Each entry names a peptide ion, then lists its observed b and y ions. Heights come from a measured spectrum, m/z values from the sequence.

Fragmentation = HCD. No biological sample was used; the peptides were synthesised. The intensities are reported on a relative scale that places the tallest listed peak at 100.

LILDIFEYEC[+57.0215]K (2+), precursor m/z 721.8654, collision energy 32
[147.113, 7%] (y1+)
[227.175, 100%] (b2+)
[307.143, 51%] (y2+)
[340.259, 6%] (b3+)
[436.186, 20%] (y3+)
[455.286, 26%] (b4+)
[494.726, 1%] (y7++)
[568.370, 2%] (b5+)
[599.249, 38%] (y4+)
[728.292, 24%] (y5+)
[875.360, 54%] (y6+)
[988.444, 22%] (y7+)
[1103.471, 35%] (y8+)
[1216.555, 54%] (y9+)
[1329.640, 3%] (y10+)

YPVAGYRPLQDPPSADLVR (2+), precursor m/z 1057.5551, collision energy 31
[175.119, 7%] (y1+)
[261.123, 1%] (b2+)
[387.271, 13%] (y3+)
[807.415, 3%] (b7+)
[854.473, 100%] (y8+)
[864.423, 1%] (b16++)
[1260.637, 70%] (b11+)
[1307.695, 2%] (y12+)
[1727.839, 3%] (b16+)

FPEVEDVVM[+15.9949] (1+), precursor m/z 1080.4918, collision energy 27
[166.053, 10%] (y1+)
[245.128, 9%] (b2+)
[265.122, 24%] (y2+)
[364.190, 5%] (y3+)
[374.171, 28%] (b3+)
[473.239, 28%] (b4+)
[479.217, 5%] (y4+)
[602.282, 36%] (b5+)
[608.260, 9%] (y5+)
[707.328, 7%] (y6+)
[717.309, 93%] (b6+)
[816.377, 100%] (b7+)
[836.371, 1%] (y7+)
[915.446, 53%] (b8+)
[933.423, 9%] (y8+)

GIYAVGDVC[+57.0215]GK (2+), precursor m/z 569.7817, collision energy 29
[171.113, 12%] (b2+)
[204.134, 5%] (y2+)
[334.176, 43%] (b3+)
[364.165, 20%] (y3+)
[367.679, 4%] (y7++)
[405.213, 28%] (b4+)
[463.233, 17%] (y4+)
[484.729, 9%] (y9++)
[504.282, 4%] (b5+)
[578.260, 8%] (y5+)
[635.282, 100%] (y6+)
[734.350, 78%] (y7+)
[805.387, 53%] (y8+)
[968.451, 33%] (y9+)

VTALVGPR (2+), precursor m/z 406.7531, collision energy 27
[175.119, 3%] (y1+)
[201.123, 22%] (b2+)
[271.176, 2%] (y5++)
[272.160, 8%] (b3+)
[329.193, 31%] (y3+)
[385.245, 6%] (b4+)
[428.262, 45%] (y4+)
[541.346, 30%] (y5+)
[612.383, 100%] (y6+)
[713.430, 41%] (y7+)

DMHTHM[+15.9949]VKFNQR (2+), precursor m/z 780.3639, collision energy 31
[175.119, 36%] (y1+)
[303.178, 14%] (y2+)
[384.134, 100%] (b3+)
[417.220, 21%] (y3+)
[485.181, 50%] (b4+)
[538.277, 14%] (y8++)
[564.289, 36%] (y4+)
[588.801, 29%] (y9++)
[622.240, 21%] (b5+)
[657.330, 57%] (y10++)
[692.384, 71%] (y5+)
[722.850, 79%] (y11++)
[791.452, 50%] (y6+)
[938.488, 36%] (y7+)
[1075.547, 50%] (y8+)
[1143.507, 14%] (b9+)
[1176.594, 50%] (y9+)

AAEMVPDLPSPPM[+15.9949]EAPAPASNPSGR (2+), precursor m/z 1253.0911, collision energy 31
[143.081, 20%] (b2+)
[175.119, 5%] (y1+)
[232.140, 5%] (y2+)
[272.124, 91%] (b3+)
[319.172, 2%] (y3+)
[403.165, 75%] (b4+)
[416.225, 44%] (y4+)
[502.233, 37%] (b5+)
[530.268, 12%] (y5+)
[599.286, 4%] (b6+)
[617.300, 14%] (y6+)
[688.337, 3%] (y7+)
[699.328, 4%] (y14++)
[714.313, 1%] (b7+)
[747.854, 100%] (y15++)
[785.390, 61%] (y8+)
[791.370, 3%] (y16++)
[827.397, 17%] (b8+)
[839.896, 28%] (y17++)
[856.427, 4%] (y9+)
[896.438, 11%] (y18++)
[924.450, 1%] (b9+)
[953.480, 76%] (y10+)
[1002.478, 24%] (y20++)
[1011.482, 3%] (b10+)
[1024.517, 24%] (y11+)
[1052.012, 3%] (y21++)
[1153.560, 6%] (y12+)
[1300.595, 2%] (y13+)
[1397.648, 8%] (y14+)
[1494.701, 27%] (y15+)
[1581.733, 5%] (y16+)
[1678.785, 41%] (y17+)
[1791.869, 4%] (y18+)

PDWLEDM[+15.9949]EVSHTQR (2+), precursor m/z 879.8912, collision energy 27
[175.119, 8%] (y1+)
[213.087, 8%] (b2+)
[303.178, 15%] (y2+)
[399.166, 69%] (b3+)
[404.225, 23%] (y3+)
[512.250, 8%] (b4+)
[541.284, 23%] (y4+)
[628.316, 85%] (y5+)
[641.293, 15%] (b5+)
[727.385, 23%] (y6+)
[756.320, 46%] (b6+)
[773.851, 100%] (y12++)
[1003.463, 46%] (y8+)
[1032.398, 15%] (b8+)
[1118.490, 38%] (y9+)
[1131.466, 15%] (b9+)
[1247.532, 62%] (y10+)

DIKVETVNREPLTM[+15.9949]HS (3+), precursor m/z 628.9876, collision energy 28
[106.050, 3%] (y1+)
[229.118, 10%] (b2+)
[243.109, 23%] (y2+)
[357.213, 9%] (b3+)
[390.144, 5%] (y3+)
[456.282, 19%] (b4+)
[491.192, 5%] (y4+)
[493.740, 1%] (y8++)
[528.296, 2%] (b9++)
[550.761, 3%] (y9++)
[585.324, 15%] (b5+)
[592.817, 8%] (b10++)
[641.344, 2%] (b11++)
[650.819, 17%] (y11++)
[697.886, 5%] (b12++)
[701.329, 9%] (y6+)
[715.341, 64%] (y12++)
[748.409, 6%] (b13++)
[764.875, 100%] (y13++)
[821.927, 11%] (b14++)
[828.922, 45%] (y14++)